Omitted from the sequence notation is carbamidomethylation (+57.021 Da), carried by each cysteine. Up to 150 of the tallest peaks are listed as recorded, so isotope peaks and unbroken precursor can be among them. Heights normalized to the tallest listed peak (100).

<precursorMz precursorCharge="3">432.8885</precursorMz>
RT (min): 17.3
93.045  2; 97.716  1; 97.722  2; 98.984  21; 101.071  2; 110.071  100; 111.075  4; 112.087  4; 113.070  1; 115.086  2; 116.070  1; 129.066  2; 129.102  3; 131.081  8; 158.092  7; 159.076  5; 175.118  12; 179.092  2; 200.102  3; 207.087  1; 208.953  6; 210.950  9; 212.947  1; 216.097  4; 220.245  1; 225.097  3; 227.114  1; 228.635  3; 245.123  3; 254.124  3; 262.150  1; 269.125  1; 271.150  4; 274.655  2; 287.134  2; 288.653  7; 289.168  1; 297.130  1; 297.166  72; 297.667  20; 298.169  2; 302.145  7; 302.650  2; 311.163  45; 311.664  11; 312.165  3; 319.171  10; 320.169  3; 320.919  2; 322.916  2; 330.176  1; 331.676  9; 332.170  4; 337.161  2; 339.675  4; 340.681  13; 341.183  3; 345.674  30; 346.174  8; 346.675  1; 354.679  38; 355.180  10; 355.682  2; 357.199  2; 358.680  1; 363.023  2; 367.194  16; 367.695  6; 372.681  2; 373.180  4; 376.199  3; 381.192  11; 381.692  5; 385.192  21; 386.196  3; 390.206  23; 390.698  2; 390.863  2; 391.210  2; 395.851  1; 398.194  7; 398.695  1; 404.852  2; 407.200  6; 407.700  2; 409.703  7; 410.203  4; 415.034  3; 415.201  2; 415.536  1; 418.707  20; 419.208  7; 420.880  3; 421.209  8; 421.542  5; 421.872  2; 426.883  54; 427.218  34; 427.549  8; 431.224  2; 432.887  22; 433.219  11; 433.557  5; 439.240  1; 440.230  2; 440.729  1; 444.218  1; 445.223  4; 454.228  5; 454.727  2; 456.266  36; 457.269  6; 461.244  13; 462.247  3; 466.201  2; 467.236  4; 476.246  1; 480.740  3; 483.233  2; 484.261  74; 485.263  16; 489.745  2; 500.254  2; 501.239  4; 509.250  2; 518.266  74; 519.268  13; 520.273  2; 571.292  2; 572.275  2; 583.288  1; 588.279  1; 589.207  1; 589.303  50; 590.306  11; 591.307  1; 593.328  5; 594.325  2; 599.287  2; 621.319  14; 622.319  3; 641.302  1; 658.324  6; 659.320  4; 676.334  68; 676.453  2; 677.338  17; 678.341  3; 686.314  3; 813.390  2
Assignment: NRNVHSAGAAGSR, secure
PTMs: none
Mass error: -0.5 ppm
Matched intensity: 78%
Backbone bonds with an ion: 11 of 12
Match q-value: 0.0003
Interpreted peaks: AG-CO internal at 101.071, imm H at 110.071, imm H M+1 at 111.075, imm R-NH3 at 112.087, AG internal at 129.066, SA-CO internal at 131.081, y1-NH3 at 158.092, SA internal at 159.076, y1 at 175.118, AGA internal at 200.102, HS-H2O internal at 207.087, SAG internal at 216.097, HS internal at 225.097, y2-NH3 at 245.123, b2-NH3 at 254.124, y2 at 262.150, b2 at 271.150, SAGA internal at 287.134, y3-NH3 at 302.145, b5++ at 311.163, b5++ M+1 at 311.664, b5++ M+2 at 312.165, y3 at 319.171, b6-H2O++ at 345.674, b6-H2O++ M+1 at 346.174, b6-H2O++ M+2 at 346.675, b6++ at 354.679, b6++ M+1 at 355.180, b6++ M+2 at 355.682, a3 at 357.199, y4-NH3 at 373.180, b7-H2O++ at 381.192, b7-H2O++ M+1 at 381.692, b3 at 385.192, b3 M+1 at 386.196, y4 at 390.206, y4 M+1 at 391.210, y9-H2O++ at 398.194, y9-H2O++ M+1 at 398.695, y9++ at 407.200, y9++ M+1 at 407.700, b8-H2O++ at 409.703, b8-H2O++ M+1 at 410.203, b8++ at 418.707, b8++ M+1 at 419.208, parent-H2O+++ at 426.883, parent-H2O+++ M+1 at 427.218, parent-H2O+++ M+2 at 427.549, parent+++ at 432.887, parent+++ M+1 at 433.219, parent+++ M+2 at 433.557, y5-NH3 at 444.218, b9-H2O++ at 445.223, b9++ at 454.228, b9++ M+1 at 454.727, a4 at 456.266, a4 M+1 at 457.269, y5 at 461.244, y5 M+1 at 462.247, b4-NH3 at 467.236, b10-H2O++ at 480.740, b4 at 484.261, b4 M+1 at 485.263, b10++ at 489.745, y6-H2O at 500.254, y6-NH3 at 501.239, b11-H2O++ at 509.250, y6 at 518.266, y6 M+1 at 519.268, y6 M+2 at 520.273, y7-H2O at 571.292, y7-NH3 at 572.275, y12-NH3++ at 583.288, y7 at 589.303, y7 M+1 at 590.306, y7 M+2 at 591.307, a5 at 593.328, b5 at 621.319, b5 M+1 at 622.319, y8-H2O at 658.324, y8 at 676.334, y8 M+1 at 677.338, y8 M+2 at 678.341, y9 at 813.390

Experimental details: The sample material stems from Homo sapiens. Experimental condition: material: healthy skin; clinical group: healthy volunteer. Proteins were digested with trypsin. These are HCD spectra acquired on Q Exactive.